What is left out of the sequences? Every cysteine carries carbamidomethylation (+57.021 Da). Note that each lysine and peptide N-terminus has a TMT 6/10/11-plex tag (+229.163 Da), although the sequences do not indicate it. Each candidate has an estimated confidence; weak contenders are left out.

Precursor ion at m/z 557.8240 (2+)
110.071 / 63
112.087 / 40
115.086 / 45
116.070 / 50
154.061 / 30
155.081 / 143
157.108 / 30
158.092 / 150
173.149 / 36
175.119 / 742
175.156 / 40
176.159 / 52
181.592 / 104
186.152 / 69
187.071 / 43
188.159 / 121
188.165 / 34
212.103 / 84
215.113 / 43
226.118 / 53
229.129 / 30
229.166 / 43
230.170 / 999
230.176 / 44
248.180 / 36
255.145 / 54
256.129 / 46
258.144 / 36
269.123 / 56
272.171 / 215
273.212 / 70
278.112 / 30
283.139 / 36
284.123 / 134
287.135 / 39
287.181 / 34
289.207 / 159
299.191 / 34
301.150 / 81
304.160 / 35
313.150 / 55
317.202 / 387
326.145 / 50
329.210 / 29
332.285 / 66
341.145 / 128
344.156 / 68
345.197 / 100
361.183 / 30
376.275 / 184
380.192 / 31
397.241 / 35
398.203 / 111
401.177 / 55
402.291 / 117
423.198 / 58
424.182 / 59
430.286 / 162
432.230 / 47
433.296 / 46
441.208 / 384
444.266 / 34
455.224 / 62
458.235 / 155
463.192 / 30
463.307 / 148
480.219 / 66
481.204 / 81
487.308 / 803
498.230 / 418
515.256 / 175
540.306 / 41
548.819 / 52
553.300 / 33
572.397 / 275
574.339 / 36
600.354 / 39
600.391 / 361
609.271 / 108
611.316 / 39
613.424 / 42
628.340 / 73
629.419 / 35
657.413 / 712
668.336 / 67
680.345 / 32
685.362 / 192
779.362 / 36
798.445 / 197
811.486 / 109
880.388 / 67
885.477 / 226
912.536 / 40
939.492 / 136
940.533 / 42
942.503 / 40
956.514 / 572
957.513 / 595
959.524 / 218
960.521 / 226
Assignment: SLGLGPGER
Estimated probability: 0.99
Modifications: only the fixed ones | Molecular formula: C45[13C]4H84N13[15N]O15 | Precursor error: -1.0 ppm | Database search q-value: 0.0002 | Stretches of unproven order: none
Peak labels:
112.09  imm(R-NH3)
155.08  internal GP
157.11  y(1)-H2O
158.09  y(1)-NH3
175.12  y(1)
187.07  internal GE
212.10  internal GPG
230.17  whole tag
284.12  internal PGE
287.14  y(2)-NH3
289.21  a(1)
304.16  y(2)
317.20  b(1)
341.15  internal GPGE
344.16  y(3)-NH3
361.18  y(3)
402.29  a(2)
430.29  b(2)
441.21  y(4)-NH3
458.24  y(4)
487.31  b(3)
498.23  y(5)-NH3
515.26  y(5)
548.82  parent-H2O++
572.40  a(4)
600.39  b(4)
611.32  y(6)-NH3
628.34  y(6)
629.42  a(5)
657.41  b(5)
668.34  y(7)-NH3
685.36  y(7)
798.45  y(8)
811.49  b(7)
912.54  a(8)
940.53  b(8)

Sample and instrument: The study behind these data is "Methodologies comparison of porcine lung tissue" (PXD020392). Taxonomy: Sus scrofa domesticus. Sample conditions: material: lung tissue; tmt mix: control and hydrogen sulfide inhalation lung samples; fraction: fraction 4. Digest: trypsin. Fragment spectra were generated by HCD and measured on Orbitrap Fusion Lumos.